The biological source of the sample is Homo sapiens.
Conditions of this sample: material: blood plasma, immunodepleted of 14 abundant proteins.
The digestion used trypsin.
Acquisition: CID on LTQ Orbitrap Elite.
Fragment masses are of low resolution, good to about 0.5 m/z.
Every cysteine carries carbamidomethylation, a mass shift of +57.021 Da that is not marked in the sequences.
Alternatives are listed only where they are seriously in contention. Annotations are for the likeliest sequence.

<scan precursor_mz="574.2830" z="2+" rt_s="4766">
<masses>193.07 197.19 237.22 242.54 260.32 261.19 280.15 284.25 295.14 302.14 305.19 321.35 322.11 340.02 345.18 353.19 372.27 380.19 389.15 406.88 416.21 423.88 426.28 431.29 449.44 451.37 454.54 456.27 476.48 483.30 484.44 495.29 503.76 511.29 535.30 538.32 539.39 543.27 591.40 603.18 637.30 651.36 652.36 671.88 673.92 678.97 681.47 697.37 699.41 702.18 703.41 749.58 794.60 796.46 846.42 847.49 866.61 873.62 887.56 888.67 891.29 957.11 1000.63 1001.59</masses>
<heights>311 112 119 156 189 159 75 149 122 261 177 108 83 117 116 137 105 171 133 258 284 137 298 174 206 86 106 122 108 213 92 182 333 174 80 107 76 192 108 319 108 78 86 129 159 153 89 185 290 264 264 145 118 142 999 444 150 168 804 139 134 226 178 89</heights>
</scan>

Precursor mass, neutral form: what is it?
M = (m/z − 1.00728) × 2 = 1146.551 Da.

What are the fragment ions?
389.15 y3; 699.41 y5; 846.42 y6; 423.88 y6²⁺; 503.76 y7²⁺; 302.14 b2; 372.27 y3-NH3; 284.25 b2-H2O; 431.29 b3-H2O; 847.49 y6 13C

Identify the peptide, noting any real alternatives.
1. (fo)-LCFFYNKK, probability 85%

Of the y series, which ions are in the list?
y3, y5, y6 and y7.

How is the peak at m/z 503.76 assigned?
The peak at m/z 503.76 is the ion y7²⁺, which here means the last 7 residues (CFFYNKK), charge 2+.

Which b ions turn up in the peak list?
b2.

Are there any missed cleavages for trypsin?
1, on the C-terminal side of K7.